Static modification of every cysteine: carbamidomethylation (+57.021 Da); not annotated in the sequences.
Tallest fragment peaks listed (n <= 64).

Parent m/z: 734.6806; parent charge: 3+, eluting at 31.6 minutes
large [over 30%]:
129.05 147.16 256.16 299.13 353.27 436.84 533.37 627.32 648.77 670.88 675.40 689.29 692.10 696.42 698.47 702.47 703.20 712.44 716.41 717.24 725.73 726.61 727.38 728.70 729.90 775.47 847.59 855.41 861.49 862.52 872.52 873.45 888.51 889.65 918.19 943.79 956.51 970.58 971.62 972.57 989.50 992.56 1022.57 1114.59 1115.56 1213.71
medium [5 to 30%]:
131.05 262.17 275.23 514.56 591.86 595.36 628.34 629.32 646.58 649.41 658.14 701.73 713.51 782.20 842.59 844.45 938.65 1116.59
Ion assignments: 147.16 y1 +K | 533.37 y5 | 646.58 y6 +L | 861.49 y8 +QS | 989.50 y9 +Q | 658.14 y12++ +PEV | 943.79 y18++ | 1022.57 y20++ +TG | 716.41 b8 | 888.51 b10 +GD | 1114.59 b12 +PE | 1213.71 b13 +V | 844.45 y8-NH3 | 131.05 a2 or b3++ | 629.32 y6-NH3 or y18+++ | 862.52 y8 isotope | 889.65 b10 isotope | 1115.56 b12 isotope
Top hit: ASTGAGDRGDPEVQQSLDAAEK (99%)
Theoretical neutral mass: 2201.0196 Da | Mass error: +0.2 ppm | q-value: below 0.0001 | Species: Toxoplasma gondii

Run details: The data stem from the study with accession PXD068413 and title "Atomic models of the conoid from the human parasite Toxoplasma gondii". The analysed material came from Toxoplasma gondii. Proteins were digested with trypsin. Note that the instrument was Orbitrap Eclipse. Fragments were measured at unit resolution, so match them within 0.5 m/z.